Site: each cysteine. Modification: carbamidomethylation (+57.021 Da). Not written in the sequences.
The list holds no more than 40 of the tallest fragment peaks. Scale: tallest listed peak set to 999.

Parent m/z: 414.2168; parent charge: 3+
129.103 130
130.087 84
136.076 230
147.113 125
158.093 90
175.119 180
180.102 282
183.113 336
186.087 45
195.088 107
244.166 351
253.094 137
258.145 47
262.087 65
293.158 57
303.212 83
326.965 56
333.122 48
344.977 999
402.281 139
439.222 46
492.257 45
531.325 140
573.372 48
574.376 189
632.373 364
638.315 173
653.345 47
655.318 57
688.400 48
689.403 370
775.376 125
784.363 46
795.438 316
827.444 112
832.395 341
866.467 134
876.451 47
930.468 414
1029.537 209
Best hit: LM[Oxidation]NAYTEVKR, probability 0.99
Modified residues: oxidation on M2
Formula: C53H89N15O17S
Calculated mass: 1239.6282 Da
Mass error: +0.3 ppm
Bonds covered: 7 of 9
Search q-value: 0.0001
Residues the ladder does not order: L1-N3
Fragment annotation:
129.103 130 unknown
130.087 84 unknown
136.076 230 immonium Y
147.113 125 unknown
158.093 90 y1-17
175.119 180 y1
180.102 282 unknown
183.113 336 unknown
186.087 45 unknown
195.088 107 unknown
244.166 351 unknown
253.094 137 unknown
258.145 47 unknown
262.087 65 unknown
293.158 57 unknown
303.212 83 y2
326.965 56 unknown
333.122 48 M[Oxidation]NA internal
344.977 999 unknown
402.281 139 y3
439.222 46 unknown
492.257 45 unknown
531.325 140 y4
573.372 48 unknown
574.376 189 unknown
632.373 364 y5
638.315 173 unknown
653.345 47 unknown
655.318 57 unknown
688.400 48 unknown
689.403 370 unknown
775.376 125 unknown
784.363 46 unknown
795.438 316 y6
827.444 112 unknown
832.395 341 unknown
866.467 134 y7
876.451 47 unknown
930.468 414 unknown
1029.537 209 unknown

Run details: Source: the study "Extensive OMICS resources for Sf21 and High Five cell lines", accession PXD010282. Organisms in this study: Spodoptera frugiperda and Trichoplusia ni. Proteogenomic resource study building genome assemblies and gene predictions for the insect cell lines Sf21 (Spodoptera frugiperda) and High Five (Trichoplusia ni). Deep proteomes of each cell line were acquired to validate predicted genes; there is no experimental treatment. Experimental condition: strain: High Five; material: cells; extract: tryptic peptides, high pH reversed-phase prefractionated; method: MaxQuant Andromeda peak list, HCD FTMS. Peptides were generated by digestion with trypsin. Peaks come from MaxQuant's processed lists, in which most multiply charged fragments are given as 1+.